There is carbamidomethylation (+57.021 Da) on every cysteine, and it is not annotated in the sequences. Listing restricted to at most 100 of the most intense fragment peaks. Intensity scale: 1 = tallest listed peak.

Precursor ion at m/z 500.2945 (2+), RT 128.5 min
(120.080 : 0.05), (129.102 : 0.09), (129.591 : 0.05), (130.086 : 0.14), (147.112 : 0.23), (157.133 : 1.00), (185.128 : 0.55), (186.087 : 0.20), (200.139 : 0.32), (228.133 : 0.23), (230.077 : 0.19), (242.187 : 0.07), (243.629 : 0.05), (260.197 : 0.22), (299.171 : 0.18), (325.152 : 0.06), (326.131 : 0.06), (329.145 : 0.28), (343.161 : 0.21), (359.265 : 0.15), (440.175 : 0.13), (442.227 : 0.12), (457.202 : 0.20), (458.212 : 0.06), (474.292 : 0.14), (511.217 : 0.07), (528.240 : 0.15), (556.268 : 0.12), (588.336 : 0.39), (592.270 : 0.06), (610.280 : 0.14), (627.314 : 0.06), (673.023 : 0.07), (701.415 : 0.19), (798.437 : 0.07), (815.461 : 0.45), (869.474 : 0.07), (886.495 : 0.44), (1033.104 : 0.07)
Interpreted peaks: y1 at 147.11, y2 at 260.20, y3 at 359.27, y4 at 474.29, y5 at 588.34, y6 at 701.42, y7 at 815.46, y8 at 886.50, b2 at 185.13, b3 at 299.17, y1-H2O at 129.10, y1-NH3 at 130.09, y2-H2O at 242.19, y7-NH3 at 798.44, y8-NH3 at 869.47, a2 at 157.13, internal AN at 186.09, internal NI-CO at 200.14, internal NI at 228.13, internal ND at 230.08, internal NDV at 329.15, internal IND at 343.16, internal INDV at 442.23, internal NIND at 457.20
Best match: IANINDVLK (prob. 99%)
Mods: none
Elemental formula: C44H78N12O14
Precursor mass error: -1.6 ppm
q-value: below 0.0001
Species: Bordetella bronchiseptica
Precursor neutral mass: 998.574 Da

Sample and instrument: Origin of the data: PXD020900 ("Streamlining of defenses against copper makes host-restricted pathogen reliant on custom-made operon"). Biological source: Bordetella bronchiseptica. Experimental condition: material: cells; medium: Stainer-Scholte medium. Digestion was done with trypsin. The measurements were made on Q Exactive.